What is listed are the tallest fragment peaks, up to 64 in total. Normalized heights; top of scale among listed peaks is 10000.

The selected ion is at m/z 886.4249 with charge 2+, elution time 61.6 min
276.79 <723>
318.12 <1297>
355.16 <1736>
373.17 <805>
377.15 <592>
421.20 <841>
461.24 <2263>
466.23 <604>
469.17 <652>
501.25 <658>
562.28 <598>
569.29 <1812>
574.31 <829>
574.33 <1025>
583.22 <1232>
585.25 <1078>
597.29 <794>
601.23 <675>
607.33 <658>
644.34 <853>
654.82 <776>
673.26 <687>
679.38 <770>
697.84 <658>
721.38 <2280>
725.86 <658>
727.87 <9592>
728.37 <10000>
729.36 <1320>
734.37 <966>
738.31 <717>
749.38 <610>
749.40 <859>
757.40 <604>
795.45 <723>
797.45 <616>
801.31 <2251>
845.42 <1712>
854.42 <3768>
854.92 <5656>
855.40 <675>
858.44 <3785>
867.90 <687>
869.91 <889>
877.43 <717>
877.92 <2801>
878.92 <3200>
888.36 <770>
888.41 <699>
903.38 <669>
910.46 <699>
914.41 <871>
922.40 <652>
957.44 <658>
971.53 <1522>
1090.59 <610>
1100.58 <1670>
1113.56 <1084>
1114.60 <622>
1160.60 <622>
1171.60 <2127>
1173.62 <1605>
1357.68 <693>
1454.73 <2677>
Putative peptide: [Formyl]-GMTPGEAEIHFLENAK (70%); or GMT[Formyl]PGEAEIHFLENAK (15%)
Too few site-determining ions to place the modification firmly.
Taxon: Homo sapiens
Assigned peaks (best match): 318.12 b3, 355.16 PGEA internal, 461.24 y4, 574.33 y5, 583.22 b6-H2O, 601.23 b6, 721.38 y6, 727.87 y13 2+, 728.37 y13 2+ iso1, 801.31 b8, 858.44 y7, 877.92 p-NH3 2+, 914.41 b9, 971.53 y8, 1100.58 y9, 1171.60 y10, 1357.68 y12, 1454.73 y13

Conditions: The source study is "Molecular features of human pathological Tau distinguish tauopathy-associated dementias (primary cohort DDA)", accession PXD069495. This sample is of Homo sapiens origin. Pathological Tau was isolated from post-mortem brains of people with different tauopathies (Alzheimer disease, familial AD, chronic traumatic encephalopathy, corticobasal degeneration, Pick's disease, progressive supranuclear palsy, dementia with Lewy bodies) and healthy controls to map disease-specific post-translational modifications. This subset holds data-dependent acquisition runs of sarkosyl-insoluble Tau fractions from Alzheimer disease and chronic traumatic encephalopathy cases. The sample: material: cerebral cortex; clinical group: chronic traumatic encephalopathy; extract: sarkosyl-insoluble fraction. The sample was digested using trypsin. Source instrument: timsTOF Pro.